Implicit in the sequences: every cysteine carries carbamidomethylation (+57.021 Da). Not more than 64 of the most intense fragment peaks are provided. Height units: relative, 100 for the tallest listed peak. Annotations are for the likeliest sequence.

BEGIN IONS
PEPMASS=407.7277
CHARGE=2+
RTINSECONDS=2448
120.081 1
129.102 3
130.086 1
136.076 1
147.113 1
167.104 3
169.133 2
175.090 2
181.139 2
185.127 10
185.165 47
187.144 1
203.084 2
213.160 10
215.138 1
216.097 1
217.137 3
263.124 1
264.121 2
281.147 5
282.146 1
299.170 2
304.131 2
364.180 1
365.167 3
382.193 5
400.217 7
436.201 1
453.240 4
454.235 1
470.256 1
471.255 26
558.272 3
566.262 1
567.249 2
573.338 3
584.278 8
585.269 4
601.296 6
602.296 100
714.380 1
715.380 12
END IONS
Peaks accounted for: y1 +R[Label:13C(6)15N(4)] = 185.127, y2 +N = 299.170, y3 +T = 400.217, y4 +A = 471.255, y5 +M = 602.296, y6 +I = 715.380, b2 +VI = 213.160, y2-NH3 = 282.146, y5-NH3 = 585.269, a2 = 185.165, int. MA-CO = 175.090, int. MA = 203.084, int. TN = 216.097, int. MAT = 304.131
Possible sequences:
1) VIMATNR[Label:13C(6)15N(4)]	weak, 50%
2) VLMATNR[Label:13C(6)15N(4)]	weak, 50%
Neutral mass: 813.441 Da

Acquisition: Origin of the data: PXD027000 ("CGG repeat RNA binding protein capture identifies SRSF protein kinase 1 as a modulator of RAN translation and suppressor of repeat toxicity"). Sample origin: Homo sapiens. The digest was prepared with trypsin. The fragmentation method was HCD, and the measurements were made on Orbitrap Fusion.